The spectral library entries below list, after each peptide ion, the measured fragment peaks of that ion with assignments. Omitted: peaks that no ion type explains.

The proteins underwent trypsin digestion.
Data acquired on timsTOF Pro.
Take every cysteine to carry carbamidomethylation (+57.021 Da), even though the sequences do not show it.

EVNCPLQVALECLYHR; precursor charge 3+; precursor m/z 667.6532
326.140 13 b3-NH3+
339.200 40 internal PLQ
636.303 17 y10-NH3++
644.826 13 y10++
645.324 19 y10++ 13C
748.349 30 y5+
749.889 100 y12++
824.361 18 b7-NH3+
829.921 13 y13++
841.396 15 b7+
877.402 53 y6+
990.484 14 y7+
1061.504 45 y8+
Reliability: high, 99%